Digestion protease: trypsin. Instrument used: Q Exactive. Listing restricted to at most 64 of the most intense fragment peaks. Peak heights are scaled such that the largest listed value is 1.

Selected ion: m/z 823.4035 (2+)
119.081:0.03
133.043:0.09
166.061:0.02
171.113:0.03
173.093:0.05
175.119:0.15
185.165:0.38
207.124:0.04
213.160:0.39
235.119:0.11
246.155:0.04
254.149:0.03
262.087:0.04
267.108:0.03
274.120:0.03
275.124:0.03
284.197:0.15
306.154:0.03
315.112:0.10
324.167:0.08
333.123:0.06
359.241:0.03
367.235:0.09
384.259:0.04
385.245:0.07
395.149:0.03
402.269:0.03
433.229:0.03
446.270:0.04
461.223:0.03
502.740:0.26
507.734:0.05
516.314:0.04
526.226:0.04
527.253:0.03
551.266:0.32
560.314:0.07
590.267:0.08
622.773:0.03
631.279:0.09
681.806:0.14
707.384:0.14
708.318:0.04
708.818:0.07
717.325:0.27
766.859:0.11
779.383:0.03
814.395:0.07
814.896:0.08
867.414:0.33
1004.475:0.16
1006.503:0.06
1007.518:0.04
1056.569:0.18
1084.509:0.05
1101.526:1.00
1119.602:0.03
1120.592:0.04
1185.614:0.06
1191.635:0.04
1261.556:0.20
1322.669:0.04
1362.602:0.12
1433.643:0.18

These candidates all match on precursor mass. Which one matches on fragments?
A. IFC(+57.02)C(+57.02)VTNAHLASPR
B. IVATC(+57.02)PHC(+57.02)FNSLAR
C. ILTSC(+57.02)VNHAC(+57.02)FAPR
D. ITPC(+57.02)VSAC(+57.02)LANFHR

(B)
A count of matched b and y ions gives 3 for A, 22 for B, 2 for C and 2 for D.

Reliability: 99%
Peak labels:
ion	m/z
imm(C(cam))	133.043
int(VA)	171.113
int(AT)	173.093
y1	175.119
a2	185.165
int(PH-CO)	207.124
b2	213.160
int(PH)	235.119
y2	246.155
int(TC(+57.02))	262.087
b3	284.197
int(ATC(+57.02)-H2O)	315.112
int(ATC(+57.02))	333.123
y3	359.241
b4-H2O	367.235
b4	385.245
int(C(+57.02)PH)	395.149
y4	446.270
y8^2+	502.740
y9^2+	551.266
y5	560.314
y10-NH3^2+	622.773
y10^2+	631.279
y11^2+	681.806
y6	707.384
y12-H2O^2+	708.318
y12-NH3^2+	708.818
y12^2+	717.325
y13^2+	766.859
b7	779.383
prec-H2O^2+	814.395
prec-H2O^2+ iso1	814.896
y7	867.414
y8	1004.475
y9-NH3	1084.509
y9	1101.526
y10	1261.556
y11	1362.602
y12	1433.643
Another precursor seems to contribute: SVHHEPGSLADIVER (2+), giving b3 324.167, b4 461.223, y4 516.314, b5 590.267, y10 1056.569, y11 1185.614, y12 1322.669